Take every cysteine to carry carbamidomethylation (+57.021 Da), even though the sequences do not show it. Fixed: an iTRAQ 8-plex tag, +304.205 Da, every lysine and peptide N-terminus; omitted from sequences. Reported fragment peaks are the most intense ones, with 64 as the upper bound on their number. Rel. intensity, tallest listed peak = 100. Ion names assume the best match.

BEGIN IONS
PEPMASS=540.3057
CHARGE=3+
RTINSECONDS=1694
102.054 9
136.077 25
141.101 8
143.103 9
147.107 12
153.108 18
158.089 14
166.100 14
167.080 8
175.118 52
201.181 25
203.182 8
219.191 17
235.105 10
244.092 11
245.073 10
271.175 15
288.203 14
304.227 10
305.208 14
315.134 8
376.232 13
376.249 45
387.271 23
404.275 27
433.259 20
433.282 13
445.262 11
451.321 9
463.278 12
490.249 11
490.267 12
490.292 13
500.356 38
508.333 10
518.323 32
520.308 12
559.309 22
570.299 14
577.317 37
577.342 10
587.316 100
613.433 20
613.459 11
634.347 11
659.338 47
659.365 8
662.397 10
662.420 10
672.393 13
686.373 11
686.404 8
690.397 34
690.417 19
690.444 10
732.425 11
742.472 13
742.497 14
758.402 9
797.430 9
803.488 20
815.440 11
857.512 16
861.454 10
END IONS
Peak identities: imm. E at 102.05, y1-NH3 at 158.09, y1 at 175.12, y2-NH3 at 271.18, y2 at 288.20, b1 at 376.25, y3 at 387.27, b2 at 463.28, y4 at 500.36, b3 at 520.31, y10-NH3(2+) at 570.30, y5 at 613.43, b4 at 634.35, y6 at 742.47, y7 at 857.51
Potential peptides:
1) ASGNQDEILVIR, probability 99%
Mods: only the fixed ones | Precursor mass error: -2.5 ppm | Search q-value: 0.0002 | Protein: dynamin GTPase (DNM1, A0ABI8ADH2) | Protein's organism: Felis catus | Order not shown by the fragments: none

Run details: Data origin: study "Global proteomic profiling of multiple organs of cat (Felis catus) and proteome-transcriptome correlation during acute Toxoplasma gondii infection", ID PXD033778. Sampled organism(s): Felis catus. Proteins were digested with trypsin. Recorded on TripleTOF 5600.